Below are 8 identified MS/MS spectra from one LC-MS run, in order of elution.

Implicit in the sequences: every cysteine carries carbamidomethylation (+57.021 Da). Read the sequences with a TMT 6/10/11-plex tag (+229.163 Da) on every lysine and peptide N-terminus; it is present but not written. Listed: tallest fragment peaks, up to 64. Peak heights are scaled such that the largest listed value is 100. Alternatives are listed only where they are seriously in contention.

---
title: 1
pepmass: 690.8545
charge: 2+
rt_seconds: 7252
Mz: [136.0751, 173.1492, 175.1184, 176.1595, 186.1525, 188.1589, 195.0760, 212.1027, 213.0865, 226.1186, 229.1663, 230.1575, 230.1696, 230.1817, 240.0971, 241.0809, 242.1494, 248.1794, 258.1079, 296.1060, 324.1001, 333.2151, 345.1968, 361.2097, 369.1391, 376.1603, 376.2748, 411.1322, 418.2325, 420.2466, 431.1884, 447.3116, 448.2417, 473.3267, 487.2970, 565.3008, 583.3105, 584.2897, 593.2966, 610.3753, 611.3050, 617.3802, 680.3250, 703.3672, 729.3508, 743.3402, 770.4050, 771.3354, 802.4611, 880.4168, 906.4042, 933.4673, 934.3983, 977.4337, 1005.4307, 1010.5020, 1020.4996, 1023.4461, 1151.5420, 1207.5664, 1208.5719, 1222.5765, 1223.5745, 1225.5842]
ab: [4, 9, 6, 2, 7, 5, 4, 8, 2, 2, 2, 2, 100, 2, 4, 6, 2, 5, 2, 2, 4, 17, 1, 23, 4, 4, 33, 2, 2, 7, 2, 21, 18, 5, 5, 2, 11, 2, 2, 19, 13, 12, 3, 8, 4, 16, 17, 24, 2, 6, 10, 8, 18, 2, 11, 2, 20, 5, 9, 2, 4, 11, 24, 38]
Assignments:
| m/z | ion |
|---|---|
| 136.08 | imm Y |
| 230.17 | tag ion |
| 296.11 | internal YC-CO |
| 324.10 | internal YC |
| 333.22 | a1 |
| 361.21 | b1 |
| 376.27 | y1 |
| 411.13 | internal SYC |
| 420.25 | a2 |
| 447.31 | y2 |
| 448.24 | b2 |
| 583.31 | a3 |
| 593.30 | b3-H2O |
| 610.38 | y3 |
| 611.31 | b3 |
| 743.34 | a4 |
| 770.41 | y4 |
| 771.34 | b4 |
| 906.40 | a5 |
| 933.47 | y5 |
| 934.40 | b5 |
| 977.43 | a6 |
| 1005.43 | b6 |
| 1020.50 | y6 |
Peptide: MSYCYAK [99%]
Mods: only the fixed ones | Calculated monoisotopic mass: 1379.6983 Da | Mass error: -2.8 ppm

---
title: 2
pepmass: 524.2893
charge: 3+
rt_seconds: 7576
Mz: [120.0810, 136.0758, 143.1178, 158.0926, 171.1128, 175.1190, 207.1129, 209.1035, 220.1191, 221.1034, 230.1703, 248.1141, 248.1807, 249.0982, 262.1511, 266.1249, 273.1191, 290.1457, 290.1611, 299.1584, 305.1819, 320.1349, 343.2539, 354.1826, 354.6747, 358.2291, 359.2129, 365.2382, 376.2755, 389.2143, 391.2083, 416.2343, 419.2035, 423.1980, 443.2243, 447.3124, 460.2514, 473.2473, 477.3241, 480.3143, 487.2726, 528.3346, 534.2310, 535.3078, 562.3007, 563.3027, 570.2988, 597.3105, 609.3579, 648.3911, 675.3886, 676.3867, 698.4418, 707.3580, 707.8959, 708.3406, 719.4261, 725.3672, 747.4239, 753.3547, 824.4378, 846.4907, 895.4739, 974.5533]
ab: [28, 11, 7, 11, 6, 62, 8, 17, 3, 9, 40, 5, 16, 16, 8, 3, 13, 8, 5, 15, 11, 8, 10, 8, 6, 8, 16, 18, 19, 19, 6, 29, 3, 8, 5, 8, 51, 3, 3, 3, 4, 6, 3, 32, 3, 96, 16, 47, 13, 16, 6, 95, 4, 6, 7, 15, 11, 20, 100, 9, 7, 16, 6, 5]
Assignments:
| m/z | ion |
|---|---|
| 120.08 | imm F |
| 143.12 | internal AV-CO |
| 158.09 | y1-NH3 |
| 171.11 | internal AV |
| 175.12 | y1 |
| 209.10 | internal HA |
| 230.17 | tag ion |
| 266.12 | internal QH |
| 273.12 | y2-NH3 |
| 290.15 | y2 |
| 299.16 | y5++ |
| 354.18 | y6-H2O++ |
| 354.67 | y6-NH3++ |
| 359.21 | b1 |
| 389.21 | y3 |
| 416.23 | b2 |
| 423.20 | internal HAVD |
| 443.22 | y4-NH3 |
| 460.25 | y4 |
| 535.31 | a3 |
| 563.30 | b3 |
| 597.31 | y5 |
| 648.39 | a4 |
| 676.39 | b4 |
| 707.36 | y6-H2O |
| 708.34 | y6-NH3 |
| 719.43 | a5 |
| 725.37 | y6 |
| 747.42 | b5 |
| 824.44 | y7 |
| 846.49 | b6 |
| 895.47 | y8 |
| 974.55 | b7 |
Peptide: EGFLAVQHAVDR [99%]
Mods: only the fixed ones | Calculated monoisotopic mass: 1569.8466 Da | Mass error: -0.4 ppm

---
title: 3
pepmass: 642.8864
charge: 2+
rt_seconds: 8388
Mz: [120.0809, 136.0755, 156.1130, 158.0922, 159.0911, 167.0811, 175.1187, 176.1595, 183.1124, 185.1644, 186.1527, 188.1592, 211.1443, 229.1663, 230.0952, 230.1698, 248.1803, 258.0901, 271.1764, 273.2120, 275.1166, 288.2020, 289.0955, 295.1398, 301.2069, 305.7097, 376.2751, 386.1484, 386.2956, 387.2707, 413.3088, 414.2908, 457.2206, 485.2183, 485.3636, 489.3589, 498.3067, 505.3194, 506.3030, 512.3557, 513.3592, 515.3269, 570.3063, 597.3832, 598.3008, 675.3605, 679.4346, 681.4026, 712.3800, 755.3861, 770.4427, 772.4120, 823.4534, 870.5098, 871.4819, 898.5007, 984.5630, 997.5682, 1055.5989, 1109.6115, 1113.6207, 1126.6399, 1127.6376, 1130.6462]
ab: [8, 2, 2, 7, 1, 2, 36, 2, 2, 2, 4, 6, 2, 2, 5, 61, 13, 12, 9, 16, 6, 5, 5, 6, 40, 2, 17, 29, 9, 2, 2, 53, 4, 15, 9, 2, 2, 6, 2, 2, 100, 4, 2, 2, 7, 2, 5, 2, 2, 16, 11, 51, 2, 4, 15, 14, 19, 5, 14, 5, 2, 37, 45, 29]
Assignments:
| m/z | ion |
|---|---|
| 158.09 | y1-NH3 |
| 175.12 | y1 |
| 230.10 | internal PC-CO |
| 230.17 | tag ion |
| 258.09 | internal PC |
| 271.18 | y2-NH3 |
| 273.21 | a1 |
| 288.20 | y2 |
| 289.10 | internal CQ |
| 301.21 | b1 |
| 386.15 | internal PCQ |
| 386.30 | a2 |
| 387.27 | y3 |
| 414.29 | b2 |
| 485.22 | internal VPCQ |
| 485.36 | a3 |
| 498.31 | y4-NH3 |
| 513.36 | b3 |
| 515.33 | y4 |
| 598.30 | internal PCQVL |
| 675.36 | y5 |
| 755.39 | y6-NH3 |
| 770.44 | b5 |
| 772.41 | y6 |
| 870.51 | a6 |
| 871.48 | y7 |
| 898.50 | b6 |
| 984.56 | y8 |
| 997.57 | b7 |
Peptide: ALVPCQVLR [99%]
Mods: only the fixed ones | Calculated monoisotopic mass: 1283.7587 Da | Mass error: -0.3 ppm

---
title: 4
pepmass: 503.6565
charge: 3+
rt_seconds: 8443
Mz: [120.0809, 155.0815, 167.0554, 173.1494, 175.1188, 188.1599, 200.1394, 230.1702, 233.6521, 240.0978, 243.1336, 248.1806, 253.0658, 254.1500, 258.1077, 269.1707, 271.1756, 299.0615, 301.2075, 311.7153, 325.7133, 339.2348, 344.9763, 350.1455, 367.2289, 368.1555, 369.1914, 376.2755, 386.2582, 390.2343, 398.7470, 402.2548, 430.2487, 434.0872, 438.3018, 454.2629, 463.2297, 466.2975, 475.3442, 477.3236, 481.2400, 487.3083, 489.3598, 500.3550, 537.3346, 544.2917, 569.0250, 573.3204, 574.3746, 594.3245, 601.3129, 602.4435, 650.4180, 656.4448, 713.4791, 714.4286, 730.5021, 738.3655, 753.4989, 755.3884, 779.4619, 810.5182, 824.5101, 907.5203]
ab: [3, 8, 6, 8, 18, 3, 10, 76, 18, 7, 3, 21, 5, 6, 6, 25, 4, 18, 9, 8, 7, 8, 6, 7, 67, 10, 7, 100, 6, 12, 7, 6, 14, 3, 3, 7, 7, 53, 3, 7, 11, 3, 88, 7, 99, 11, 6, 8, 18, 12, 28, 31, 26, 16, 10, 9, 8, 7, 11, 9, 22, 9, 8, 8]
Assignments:
| m/z | ion |
|---|---|
| 230.17 | tag ion |
| 233.65 | b2++ |
| 240.10 | internal EQ-H2O |
| 243.13 | internal IE |
| 258.11 | internal EQ |
| 269.17 | b3++ |
| 325.71 | b4++ |
| 339.23 | a1 |
| 367.23 | b1 |
| 376.28 | y1 |
| 390.23 | b5++ |
| 438.30 | a2 |
| 454.26 | b6++ |
| 466.30 | b2 |
| 489.36 | y2 |
| 537.33 | b3 |
| 602.44 | y3 |
| 650.42 | b4 |
| 713.48 | y4-NH3 |
| 730.50 | y4 |
| 779.46 | b5 |
| 907.52 | b6 |
Peptide: HVAIEQLLK [99%]
Mods: only the fixed ones | Calculated monoisotopic mass: 1507.9492 Da | Mass error: -1.0 ppm

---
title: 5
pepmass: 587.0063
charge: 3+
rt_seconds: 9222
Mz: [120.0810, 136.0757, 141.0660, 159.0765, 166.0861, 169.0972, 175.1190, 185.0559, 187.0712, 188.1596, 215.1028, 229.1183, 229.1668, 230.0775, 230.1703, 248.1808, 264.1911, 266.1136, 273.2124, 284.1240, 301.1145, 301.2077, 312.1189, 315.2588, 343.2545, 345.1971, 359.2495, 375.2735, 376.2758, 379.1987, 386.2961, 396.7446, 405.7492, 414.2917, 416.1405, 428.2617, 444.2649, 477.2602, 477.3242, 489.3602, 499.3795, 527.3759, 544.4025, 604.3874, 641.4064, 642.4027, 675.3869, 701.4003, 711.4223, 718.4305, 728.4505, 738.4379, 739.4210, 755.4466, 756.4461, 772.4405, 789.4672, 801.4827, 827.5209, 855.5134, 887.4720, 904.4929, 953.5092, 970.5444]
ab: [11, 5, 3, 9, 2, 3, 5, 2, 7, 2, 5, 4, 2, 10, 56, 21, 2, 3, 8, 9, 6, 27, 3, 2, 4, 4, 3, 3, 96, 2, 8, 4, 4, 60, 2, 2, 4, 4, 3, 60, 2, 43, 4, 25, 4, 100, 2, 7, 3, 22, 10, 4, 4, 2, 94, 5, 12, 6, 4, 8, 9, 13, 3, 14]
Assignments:
| m/z | ion |
|---|---|
| 159.08 | internal DA-CO |
| 187.07 | internal DA |
| 215.10 | internal VD |
| 229.12 | internal LD |
| 230.08 | internal DN |
| 230.17 | tag ion |
| 273.21 | a1 |
| 301.11 | internal DAN |
| 301.21 | b1 |
| 359.25 | y1-NH3 |
| 376.28 | y1 |
| 386.30 | a2 |
| 414.29 | b2 |
| 416.14 | internal DAND |
| 489.36 | y2 |
| 499.38 | a3 |
| 527.38 | b3 |
| 604.39 | y3 |
| 642.40 | b4 |
| 701.40 | y4-NH3 |
| 718.43 | y4 |
| 728.45 | a5 |
| 738.44 | b5-H2O |
| 739.42 | b5-NH3 |
| 756.45 | b5 |
| 772.44 | y5-NH3 |
| 789.47 | y5 |
| 827.52 | a6 |
| 855.51 | b6 |
| 887.47 | y6-NH3 |
| 904.49 | y6 |
| 953.51 | b7-NH3 |
| 970.54 | b7 |
Peptide: ALLDNVDANDLK [99%]
Mods: only the fixed ones | Calculated monoisotopic mass: 1757.9929 Da | Mass error: +2.4 ppm

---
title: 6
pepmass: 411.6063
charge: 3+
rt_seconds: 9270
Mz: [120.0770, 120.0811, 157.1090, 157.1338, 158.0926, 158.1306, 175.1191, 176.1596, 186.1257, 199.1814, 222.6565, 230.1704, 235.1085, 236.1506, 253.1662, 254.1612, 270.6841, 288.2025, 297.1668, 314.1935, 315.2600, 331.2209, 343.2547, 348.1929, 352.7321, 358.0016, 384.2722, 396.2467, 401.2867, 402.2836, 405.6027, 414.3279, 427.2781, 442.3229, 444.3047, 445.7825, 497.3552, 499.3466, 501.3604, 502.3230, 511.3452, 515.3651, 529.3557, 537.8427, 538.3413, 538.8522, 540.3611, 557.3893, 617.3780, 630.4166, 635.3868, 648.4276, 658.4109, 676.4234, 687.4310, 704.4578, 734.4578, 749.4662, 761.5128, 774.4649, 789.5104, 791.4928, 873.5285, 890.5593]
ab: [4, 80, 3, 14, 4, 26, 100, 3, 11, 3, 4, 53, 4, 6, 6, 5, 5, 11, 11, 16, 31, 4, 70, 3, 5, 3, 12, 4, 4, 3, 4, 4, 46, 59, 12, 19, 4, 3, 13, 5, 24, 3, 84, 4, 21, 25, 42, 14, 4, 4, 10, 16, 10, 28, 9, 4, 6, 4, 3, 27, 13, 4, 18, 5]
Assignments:
| m/z | ion |
|---|---|
| 120.08 | imm F |
| 157.11 | y1-H2O |
| 158.09 | y1-NH3 |
| 175.12 | y1 |
| 222.66 | y3++ |
| 230.17 | tag ion |
| 235.11 | internal SF |
| 270.68 | y4-NH3++ |
| 314.19 | y2-NH3 |
| 315.26 | a1 |
| 331.22 | y2 |
| 343.25 | b1 |
| 348.19 | internal SFL |
| 352.73 | y5++ |
| 396.25 | y6++ |
| 405.60 | parent-H2O+++ |
| 414.33 | a2 |
| 427.28 | y3-NH3 |
| 442.32 | b2 |
| 444.30 | y3 |
| 445.78 | y7++ |
| 501.36 | a3 |
| 511.35 | b3-H2O |
| 529.36 | b3 |
| 540.36 | y4-NH3 |
| 557.39 | y4 |
| 648.43 | a4 |
| 658.41 | b4-H2O |
| 676.42 | b4 |
| 687.43 | y5-NH3 |
| 704.46 | y5 |
| 761.51 | a5 |
| 774.46 | y6-NH3 |
| 789.51 | b5 |
| 791.49 | y6 |
| 873.53 | y7-NH3 |
| 890.56 | y7 |
Peptide: IVSFLLRR [99%]
Mods: only the fixed ones | Calculated monoisotopic mass: 1231.7968 Da | Mass error: +0.2 ppm

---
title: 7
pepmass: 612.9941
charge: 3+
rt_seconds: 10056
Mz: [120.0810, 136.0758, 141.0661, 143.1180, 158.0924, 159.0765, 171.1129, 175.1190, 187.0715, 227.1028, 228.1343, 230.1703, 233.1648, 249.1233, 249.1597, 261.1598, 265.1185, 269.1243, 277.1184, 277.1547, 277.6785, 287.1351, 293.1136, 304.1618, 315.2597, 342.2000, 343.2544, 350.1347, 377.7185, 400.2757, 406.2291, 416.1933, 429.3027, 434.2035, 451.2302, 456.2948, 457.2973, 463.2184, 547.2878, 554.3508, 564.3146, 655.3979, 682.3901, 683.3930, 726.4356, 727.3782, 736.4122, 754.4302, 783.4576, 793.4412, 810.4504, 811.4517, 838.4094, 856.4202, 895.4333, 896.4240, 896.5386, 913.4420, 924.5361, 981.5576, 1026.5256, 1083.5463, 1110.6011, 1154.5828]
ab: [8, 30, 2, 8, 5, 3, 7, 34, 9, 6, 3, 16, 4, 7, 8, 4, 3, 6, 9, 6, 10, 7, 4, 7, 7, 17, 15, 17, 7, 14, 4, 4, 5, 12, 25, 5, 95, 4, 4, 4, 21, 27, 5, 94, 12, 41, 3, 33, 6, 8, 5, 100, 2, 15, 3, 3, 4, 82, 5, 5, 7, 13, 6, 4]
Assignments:
| m/z | ion |
|---|---|
| 120.08 | imm F |
| 136.08 | imm Y |
| 143.12 | internal GL-CO |
| 158.09 | y1-NH3 |
| 159.08 | internal GE-CO |
| 171.11 | internal GL |
| 175.12 | y1 |
| 187.07 | internal GE |
| 227.10 | internal PE |
| 228.13 | internal GLG |
| 230.17 | tag ion |
| 233.16 | internal LF-CO |
| 249.12 | internal FE-CO |
| 249.16 | internal YL-CO |
| 261.16 | internal LF |
| 265.12 | internal EY-CO |
| 277.12 | internal FE |
| 277.15 | internal YL |
| 287.14 | y2-NH3 |
| 293.11 | internal EY |
| 304.16 | y2 |
| 315.26 | a1 |
| 343.25 | b1 |
| 350.13 | internal GEY |
| 400.28 | b2 |
| 429.30 | a3 |
| 434.20 | y3-NH3 |
| 451.23 | y3 |
| 457.30 | b3 |
| 463.22 | internal LGEY |
| 547.29 | y4-NH3 |
| 554.35 | b4 |
| 564.31 | y4 |
| 655.40 | a5 |
| 683.39 | b5 |
| 726.44 | a6 |
| 727.38 | y5 |
| 736.41 | b6-H2O |
| 754.43 | b6 |
| 783.46 | a7 |
| 793.44 | b7-H2O |
| 811.45 | b7 |
| 838.41 | y6-H2O |
| 856.42 | y6 |
| 895.43 | y7-H2O |
| 896.42 | y7-NH3 |
| 896.54 | a8 |
| 913.44 | y7 |
| 924.54 | b8 |
| 981.56 | b9 |
| 1026.53 | y8 |
| 1083.55 | y9 |
| 1110.60 | b10 |
| 1154.58 | y10 |
Peptide: LGGPEAGLGEYLFER [99%]
Mods: only the fixed ones | Calculated monoisotopic mass: 1835.9621 Da | Mass error: -0.9 ppm

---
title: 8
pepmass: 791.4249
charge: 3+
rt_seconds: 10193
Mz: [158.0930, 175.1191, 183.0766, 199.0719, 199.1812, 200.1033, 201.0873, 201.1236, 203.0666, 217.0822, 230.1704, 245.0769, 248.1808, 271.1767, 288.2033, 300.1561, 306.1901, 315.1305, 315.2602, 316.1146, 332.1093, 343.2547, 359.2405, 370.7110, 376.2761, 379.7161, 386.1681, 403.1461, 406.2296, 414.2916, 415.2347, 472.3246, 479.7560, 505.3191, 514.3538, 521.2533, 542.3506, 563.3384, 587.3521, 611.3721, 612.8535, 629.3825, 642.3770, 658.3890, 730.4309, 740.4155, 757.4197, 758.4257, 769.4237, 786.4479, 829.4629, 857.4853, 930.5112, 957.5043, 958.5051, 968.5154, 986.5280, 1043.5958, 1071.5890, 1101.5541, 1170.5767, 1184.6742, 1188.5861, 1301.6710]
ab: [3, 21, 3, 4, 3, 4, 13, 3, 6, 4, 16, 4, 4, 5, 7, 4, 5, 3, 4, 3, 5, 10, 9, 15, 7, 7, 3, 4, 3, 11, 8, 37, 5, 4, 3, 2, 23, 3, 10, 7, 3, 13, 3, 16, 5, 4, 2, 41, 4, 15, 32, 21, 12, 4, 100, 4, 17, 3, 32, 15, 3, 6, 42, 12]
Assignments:
| m/z | ion |
|---|---|
| 158.09 | y1-NH3 |
| 175.12 | y1 |
| 183.08 | internal EA-H2O |
| 199.07 | internal SE-H2O |
| 200.10 | internal AQ |
| 201.09 | internal EA |
| 201.12 | internal IS |
| 203.07 | internal SD |
| 217.08 | internal SE |
| 230.17 | tag ion |
| 245.08 | internal DE |
| 271.18 | y2-NH3 |
| 288.20 | y2 |
| 300.16 | internal ADL |
| 315.13 | internal QAD |
| 315.26 | a1 |
| 316.11 | internal DEA |
| 332.11 | internal SDE |
| 343.25 | b1 |
| 359.24 | y3 |
| 386.17 | internal AQAD |
| 403.15 | internal SDEA |
| 414.29 | b2 |
| 472.32 | y4 |
| 514.35 | a3 |
| 542.35 | b3 |
| 587.35 | y5 |
| 611.37 | b4-H2O |
| 629.38 | b4 |
| 658.39 | y6 |
| 730.43 | a5 |
| 740.42 | b5-H2O |
| 758.43 | b5 |
| 769.42 | y7-NH3 |
| 786.45 | y7 |
| 829.46 | b6 |
| 857.49 | y8 |
| 930.51 | a7 |
| 958.51 | b7 |
| 968.52 | y9-H2O |
| 986.53 | y9 |
| 1043.60 | a8 |
| 1071.59 | b8 |
| 1101.55 | y10 |
| 1170.58 | y11-H2O |
| 1184.67 | b9 |
| 1188.59 | y11 |
| 1301.67 | y12 |
Peptide: IAQSEAELISDEAQADLALR [99%]
Mods: only the fixed ones | Calculated monoisotopic mass: 2371.2434 Da | Mass error: +4.0 ppm

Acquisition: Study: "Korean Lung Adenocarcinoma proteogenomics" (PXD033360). Sampled organism(s): Homo sapiens. Recorded for this sample: material: lung tissue; clinical group: never-smoker lung adenocarcinoma without EGFR or ALK alteration; extract: tryptic peptides, high-pH reversed-phase fraction, global proteome; fraction: 15. enzyme=trypsin. Fragmentation by HCD; spectra measured on Q Exactive.